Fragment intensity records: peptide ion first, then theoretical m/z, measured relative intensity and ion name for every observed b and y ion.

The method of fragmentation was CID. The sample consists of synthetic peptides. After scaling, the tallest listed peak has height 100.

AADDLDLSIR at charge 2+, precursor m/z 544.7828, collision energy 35
175.119 4 y1+
258.108 10 b3+
288.203 15 y2+
302.177 3 y5++
358.719 1 y6++
373.135 17 b4+
375.235 61 y3+
416.232 2 y7++
473.746 11 y8++
486.219 42 b5+
488.319 41 y4+
509.264 18 y9++
601.246 19 b6+
603.346 100 y5+
714.330 31 b7+
716.430 37 y6+
801.362 10 b8+
831.457 28 y7+
914.447 3 b9+
946.484 66 y8+

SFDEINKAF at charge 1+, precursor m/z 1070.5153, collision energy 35
350.135 3 b3+
365.218 3 y3+
479.261 12 y4+
592.345 14 y5+
706.304 10 b6+
721.388 8 y6+
834.399 14 b7+
836.415 4 y7+
905.436 100 b8+

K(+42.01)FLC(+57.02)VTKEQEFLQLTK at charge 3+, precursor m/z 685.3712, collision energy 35
245.155 1 y4++
248.160 6 y2+
296.152 1 b4++
301.697 2 y5++
318.181 35 b2+
361.245 12 y3+
375.231 2 y6++
431.265 33 b3+
489.303 19 y4+
503.782 3 y8++
524.778 11 b8++
568.303 3 y9++
588.808 30 b9++
591.296 12 b4+
602.387 24 y5+
632.351 20 y10++
653.329 28 b10++
690.364 7 b5+
726.863 12 b11++
732.409 34 y12++
749.456 42 y6+
783.405 10 b12++
791.412 15 b6+
812.424 96 y13++
847.435 24 b13++
868.966 100 y14++
878.498 38 y7+
903.977 7 b14++
919.507 6 b7+
942.500 43 y15++
954.500 23 b15++
1006.557 9 y8+
1048.550 9 b8+
1135.599 14 y9+
1176.608 2 b9+
1305.651 3 b10+
1565.803 1 b12+

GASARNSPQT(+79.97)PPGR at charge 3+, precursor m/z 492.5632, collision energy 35
175.119 1 y1+
213.627 8 y4++
216.098 2 b3+
304.134 2 y5++
322.659 2 b7++
329.193 5 y3+
368.163 4 y6++
371.186 3 b8++
416.689 30 y7++
426.246 49 y4+
435.215 13 b9++
443.236 5 b5+
460.205 100 y8++
517.227 4 y9++
525.722 6 b10++
557.279 5 b6+
574.248 1 b11++
595.277 7 y10++
607.260 8 y5+
622.775 3 b12++
630.796 19 y11++
644.311 15 b7+
651.285 2 b13++
674.312 34 y12++
735.319 2 y6+
832.371 3 y7+
869.422 2 b9+

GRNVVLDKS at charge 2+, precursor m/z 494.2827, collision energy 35
214.130 1 b2+
234.145 17 y2+
328.173 2 b3+
349.172 8 y3+
427.241 11 b4+
441.761 8 b8++
462.256 11 y4+
526.310 49 b5+
561.324 3 y5+
639.394 69 b6+
754.421 100 b7+
774.436 2 y7+
882.516 3 b8+

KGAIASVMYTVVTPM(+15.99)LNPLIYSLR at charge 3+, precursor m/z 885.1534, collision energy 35
370.245 1 b4+
375.235 7 y3+
441.282 2 b5+
488.285 1 y8++
511.771 3 b10++
528.314 2 b6+
538.298 31 y4+
561.305 13 b11++
610.839 16 b12++
618.344 2 y10++
627.382 4 b7+
651.382 6 y5+
661.363 42 b13++
666.871 100 y11++
709.889 7 b14++
717.395 44 y12++
758.423 16 b8+
764.466 3 y6+
766.929 12 y13++
783.407 4 b15++
816.463 4 y14++
839.949 11 b16++
861.519 31 y7+
866.987 12 y15++
896.970 3 b17++
921.486 5 b9+
948.519 1 y16++
975.562 20 y8+
1002.039 6 b19++
1022.534 8 b10+
1058.581 24 b20++
1088.646 10 y9+
1121.602 23 b11+
1140.113 7 b21++
1142.608 1 y20++
1183.629 3 b22++
1220.671 21 b12+
1235.682 4 y10+
1321.718 32 b13+
1332.734 55 y11+
1418.771 2 b14+
1433.782 10 y12+
1532.850 4 y13+

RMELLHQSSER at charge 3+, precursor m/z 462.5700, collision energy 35
175.119 12 y1+
304.162 4 y2+
372.175 45 y6++
390.713 40 b6++
391.194 28 y3+
417.191 11 b3+
428.717 2 y7++
454.742 38 b7++
478.226 59 y4+
485.259 6 y8++
498.258 6 b8++
530.276 19 b4+
541.774 3 b9++
606.284 89 y5+
615.301 14 y10++
643.360 100 b5+
743.343 11 y6+
780.419 19 b6+

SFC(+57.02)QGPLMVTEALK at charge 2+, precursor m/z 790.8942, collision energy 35
235.108 2 b2+
331.234 3 y3+
395.138 8 b3+
396.220 2 y7++
460.277 4 y4+
523.197 7 b4+
561.324 22 y5+
580.218 11 b5+
593.829 2 y11++
660.393 19 y6+
673.844 100 y12++
747.378 10 y13++
904.517 4 y8+
921.396 7 b8+
1001.570 38 y9+
1020.464 10 b9+
1058.591 66 y10+
1121.512 5 b10+
1186.650 24 y11+
1250.554 4 b11+
1321.592 3 b12+
1346.681 3 y12+
1434.676 7 b13+